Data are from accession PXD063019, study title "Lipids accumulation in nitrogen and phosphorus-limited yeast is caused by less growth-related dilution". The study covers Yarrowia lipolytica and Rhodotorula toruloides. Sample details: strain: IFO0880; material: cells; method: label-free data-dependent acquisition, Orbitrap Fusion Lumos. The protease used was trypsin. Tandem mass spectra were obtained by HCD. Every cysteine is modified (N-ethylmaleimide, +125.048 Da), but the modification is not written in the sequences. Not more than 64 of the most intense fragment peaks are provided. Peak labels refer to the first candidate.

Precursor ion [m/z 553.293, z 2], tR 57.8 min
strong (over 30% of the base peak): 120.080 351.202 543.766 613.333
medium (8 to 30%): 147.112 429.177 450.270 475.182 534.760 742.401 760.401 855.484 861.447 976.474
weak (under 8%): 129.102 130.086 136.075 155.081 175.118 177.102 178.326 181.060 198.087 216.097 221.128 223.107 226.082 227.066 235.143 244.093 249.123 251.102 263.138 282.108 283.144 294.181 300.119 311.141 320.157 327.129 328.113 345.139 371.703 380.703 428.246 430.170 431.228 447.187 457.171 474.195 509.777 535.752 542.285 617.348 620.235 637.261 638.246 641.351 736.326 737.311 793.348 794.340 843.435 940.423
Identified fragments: 136.075 is immonium Y | 175.118 is y1 | 223.107 is a2 | 251.102 is b2 | 371.703 is y6^2 | 428.246 is y7^2 | 509.777 is y8^2 | 542.285 is y4 | 641.351 is y5 | 742.401 is y6 | 855.484 is y7
Peptide matches:
  SYLTVHMVR: good, 85%
Modified residues: none
Formula: C49H80N14O13S
Order not fixed by the main ion series: H6-V8